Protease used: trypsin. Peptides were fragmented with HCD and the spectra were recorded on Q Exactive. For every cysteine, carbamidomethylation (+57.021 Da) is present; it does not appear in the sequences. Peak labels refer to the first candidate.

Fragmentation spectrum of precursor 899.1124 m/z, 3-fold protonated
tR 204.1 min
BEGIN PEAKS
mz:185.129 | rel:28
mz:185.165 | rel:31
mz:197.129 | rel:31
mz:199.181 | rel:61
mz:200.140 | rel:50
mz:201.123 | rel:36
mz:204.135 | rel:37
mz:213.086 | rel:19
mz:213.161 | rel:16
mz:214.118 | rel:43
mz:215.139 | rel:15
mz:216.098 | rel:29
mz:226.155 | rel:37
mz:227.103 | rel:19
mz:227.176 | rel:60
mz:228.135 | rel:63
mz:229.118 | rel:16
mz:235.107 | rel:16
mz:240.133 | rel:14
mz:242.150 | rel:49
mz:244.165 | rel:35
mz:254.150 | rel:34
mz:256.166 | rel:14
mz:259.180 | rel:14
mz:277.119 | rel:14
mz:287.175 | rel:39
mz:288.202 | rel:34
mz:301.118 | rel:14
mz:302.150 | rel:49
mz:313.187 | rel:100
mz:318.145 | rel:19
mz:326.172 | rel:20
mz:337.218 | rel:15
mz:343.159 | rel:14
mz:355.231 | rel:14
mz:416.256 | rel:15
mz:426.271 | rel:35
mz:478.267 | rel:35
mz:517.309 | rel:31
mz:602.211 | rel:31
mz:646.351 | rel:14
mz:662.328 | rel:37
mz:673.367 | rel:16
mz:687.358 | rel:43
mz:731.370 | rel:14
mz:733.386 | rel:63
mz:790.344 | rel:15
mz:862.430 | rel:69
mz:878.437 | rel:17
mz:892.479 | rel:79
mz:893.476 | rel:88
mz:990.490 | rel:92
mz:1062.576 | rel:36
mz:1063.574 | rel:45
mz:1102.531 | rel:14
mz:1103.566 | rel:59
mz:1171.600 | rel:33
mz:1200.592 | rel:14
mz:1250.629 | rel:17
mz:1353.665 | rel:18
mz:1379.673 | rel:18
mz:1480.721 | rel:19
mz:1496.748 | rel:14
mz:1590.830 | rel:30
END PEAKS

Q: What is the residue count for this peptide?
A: A total of 23 residues.

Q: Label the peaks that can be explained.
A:
y2+ +LR	288.20
y3+ +Q	416.26
y4+ +T	517.31
y5+ +E	646.35
y6+ +S	733.39
y7+ +E	862.43
y8+ +Q	990.49
y9+ +L	1103.57
y10+ +F	1250.63
y11+ +E	1379.67
y12+ +T	1480.72
b2+ +AL	185.13
b3+ +Q	313.19
b4+ +I	426.27
b10+	1102.53
int(LQI)	355.23

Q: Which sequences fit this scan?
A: ALQIATETNCITEFLQESETQLR - 99%

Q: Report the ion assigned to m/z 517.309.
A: The peak at m/z 517.309 is the ion y4+, which here means the last 4 residues (TQLR), charge 1+.

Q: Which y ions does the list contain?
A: y2, y3, y4, y5, y6, y7, y8, y9, y10, y11 and y12.

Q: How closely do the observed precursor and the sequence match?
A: The error is -0.6 ppm, given a calculated m/z of 899.1130.

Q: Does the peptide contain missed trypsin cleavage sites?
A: No missed cleavages.